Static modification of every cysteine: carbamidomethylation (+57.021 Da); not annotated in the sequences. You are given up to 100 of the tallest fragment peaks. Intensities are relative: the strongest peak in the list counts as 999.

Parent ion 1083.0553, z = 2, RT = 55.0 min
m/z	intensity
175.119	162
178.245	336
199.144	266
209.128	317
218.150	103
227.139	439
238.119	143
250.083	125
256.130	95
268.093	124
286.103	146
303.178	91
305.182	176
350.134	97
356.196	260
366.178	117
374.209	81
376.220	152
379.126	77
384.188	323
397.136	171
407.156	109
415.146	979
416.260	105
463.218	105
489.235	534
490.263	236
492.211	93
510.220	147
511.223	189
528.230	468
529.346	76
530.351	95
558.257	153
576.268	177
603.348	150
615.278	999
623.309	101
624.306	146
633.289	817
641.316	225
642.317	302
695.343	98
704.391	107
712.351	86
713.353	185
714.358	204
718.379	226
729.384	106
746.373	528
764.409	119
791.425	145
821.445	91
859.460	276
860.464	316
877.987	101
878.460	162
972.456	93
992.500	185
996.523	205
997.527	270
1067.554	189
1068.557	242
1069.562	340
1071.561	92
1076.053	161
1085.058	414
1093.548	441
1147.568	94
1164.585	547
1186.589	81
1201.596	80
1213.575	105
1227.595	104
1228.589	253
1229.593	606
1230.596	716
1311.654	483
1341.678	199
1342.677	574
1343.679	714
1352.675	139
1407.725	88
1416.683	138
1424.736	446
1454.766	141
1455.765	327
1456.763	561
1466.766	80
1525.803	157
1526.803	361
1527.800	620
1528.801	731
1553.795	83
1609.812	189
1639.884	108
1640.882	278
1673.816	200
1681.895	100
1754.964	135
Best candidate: (ac)-ENELLALLCAHSNEILQR (probable)
Modifications: acetylation on the N-terminus; Chemical formula: C92H153N27O31S; Monoisotopic mass: 2164.0947 Da; Error: +0.6 ppm; Intensity explained: 18%; Backbone bonds with an ion: 14 of 17; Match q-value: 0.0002; Neutral mass: 2164.096 Da; Stretches of unproven order: S12-E14
Marked peaks:
415.146	b3
528.230	b4
859.460	y7
997.527	y17(2+)
1068.557	y9+i
718.379	y12-H2O(2+)
641.316	b5
996.523	y8
1067.554	y9
397.136	b3-H2O
175.119	y1
510.220	b4-H2O
286.103	b2
268.093	b2-H2O
416.260	y3
1227.595	y10
623.309	b5-H2O
303.178	y2
712.351	b6
529.346	y4

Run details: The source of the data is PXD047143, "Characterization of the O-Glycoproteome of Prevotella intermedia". The biological material was derived from Prevotella intermedia ATCC 25611 = DSM 20706. Conditions of this sample: strain: ATCC 25611. Cleavage enzyme: trypsin. The instrument in this experiment was Orbitrap Fusion Lumos; ions were fragmented by HCD.